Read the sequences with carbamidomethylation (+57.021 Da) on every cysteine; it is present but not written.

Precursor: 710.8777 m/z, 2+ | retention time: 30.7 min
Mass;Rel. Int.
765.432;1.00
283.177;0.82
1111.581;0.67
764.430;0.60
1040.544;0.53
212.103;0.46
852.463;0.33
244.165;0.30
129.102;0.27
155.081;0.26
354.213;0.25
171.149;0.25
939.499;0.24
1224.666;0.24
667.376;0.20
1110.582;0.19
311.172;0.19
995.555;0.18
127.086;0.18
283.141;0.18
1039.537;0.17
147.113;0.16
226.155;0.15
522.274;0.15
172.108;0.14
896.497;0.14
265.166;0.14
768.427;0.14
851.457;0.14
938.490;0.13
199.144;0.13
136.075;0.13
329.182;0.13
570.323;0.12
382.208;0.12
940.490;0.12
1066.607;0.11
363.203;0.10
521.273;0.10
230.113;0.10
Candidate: GPGVATSSPPPASAPK
Reliability: high, 99%
Mods: none
Matched intensity: 52%
Bonds covered: 11 of 15
Protein match: Neural cell adhesion molecule 1 (NCAM1, A0A6J2BRR0)
Stretches of unproven order: G1-P2, P11-A14
What each peak is:
a2 127.086
y1-H2O 129.102
y1 147.113
b2 155.081
b3 212.103
y2-H2O 226.155
internal-ASA 230.113
y2 244.165
a4 283.177
b4 311.172
internal-GVAT 329.182
a5 354.213
internal-PPPA 363.203
b5 382.208
internal-PPPASA 521.273
y6 570.323
y7 667.376
y8 764.430
y9 851.457
y10 938.490
y11 1039.537
y12 1110.582

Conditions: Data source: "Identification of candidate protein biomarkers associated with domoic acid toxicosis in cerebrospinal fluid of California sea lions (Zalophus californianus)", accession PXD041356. The sample derives from Zalophus californianus. The sample: material: cerebrospinal fluid; setting: stranded animals in rehabilitation, collected post-mortem. Protease for the digest: trypsin. The instrument used was Orbitrap Fusion Lumos.